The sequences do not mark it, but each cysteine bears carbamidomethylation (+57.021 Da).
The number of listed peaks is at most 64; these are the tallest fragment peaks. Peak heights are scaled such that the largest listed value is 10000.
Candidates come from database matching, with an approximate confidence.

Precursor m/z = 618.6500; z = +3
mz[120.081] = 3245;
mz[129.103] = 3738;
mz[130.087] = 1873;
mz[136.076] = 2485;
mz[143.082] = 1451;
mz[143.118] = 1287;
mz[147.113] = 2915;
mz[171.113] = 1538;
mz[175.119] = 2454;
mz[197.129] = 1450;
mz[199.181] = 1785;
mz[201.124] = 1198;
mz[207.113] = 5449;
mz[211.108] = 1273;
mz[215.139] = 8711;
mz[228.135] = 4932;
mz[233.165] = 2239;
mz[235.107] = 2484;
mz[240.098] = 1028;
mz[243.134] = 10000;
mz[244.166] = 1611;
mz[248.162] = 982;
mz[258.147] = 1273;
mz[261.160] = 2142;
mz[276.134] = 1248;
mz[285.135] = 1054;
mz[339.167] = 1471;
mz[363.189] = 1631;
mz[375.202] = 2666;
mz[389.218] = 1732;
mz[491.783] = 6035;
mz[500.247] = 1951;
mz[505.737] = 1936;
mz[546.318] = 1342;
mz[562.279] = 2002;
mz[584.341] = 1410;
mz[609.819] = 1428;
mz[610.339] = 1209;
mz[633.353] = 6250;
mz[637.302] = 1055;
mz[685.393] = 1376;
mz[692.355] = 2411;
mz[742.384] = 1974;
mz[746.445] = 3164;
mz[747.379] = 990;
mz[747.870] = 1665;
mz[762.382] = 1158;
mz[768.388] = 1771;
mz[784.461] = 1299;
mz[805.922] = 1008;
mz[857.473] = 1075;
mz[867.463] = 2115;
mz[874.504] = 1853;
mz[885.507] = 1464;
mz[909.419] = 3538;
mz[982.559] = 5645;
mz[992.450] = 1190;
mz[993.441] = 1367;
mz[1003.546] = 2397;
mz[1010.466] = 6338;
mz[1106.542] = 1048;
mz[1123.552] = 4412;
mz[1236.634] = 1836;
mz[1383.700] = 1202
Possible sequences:
#1 LEVQ(deam)FIITGTNHHSEK (weak)
#2 LEVQFIITGTNHHSEK at M+1 (weak)
Source protein: Protein arginine N-methyltransferase 5 (PRMT5, O14744); Location: 260-275; Neutral mass: 1852.928 Da
Fragment annotation under the best match:
- b2, 243.134
- a2, 215.139
- y9, 1010.466
- y10, 1123.552
- y1-18, 129.103
- y8, 909.419
- immonium F, 120.081
- y1, 147.113
- y12^2, 692.355
- FI-28 internal, 233.165
- FI internal, 261.160
- y10^2, 562.279
- y4, 500.247
- y9^2, 505.737
- y1-17, 130.087
- y11, 1236.634
- y13-18^2, 747.870
- y3, 363.189
- y11-18^2, 609.819
- y9-17, 993.441
- y2-18, 258.147
- y12, 1383.700
- y9-18, 992.450
- y5, 637.302

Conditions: The sample derives from Homo sapiens. Experimental condition: run type: fraction series; strain: HEK293; material: cells; dose: 250 µg peptide; fraction: 05. Enzymatic digestion was performed using trypsin. Fragmentation was carried out by HCD.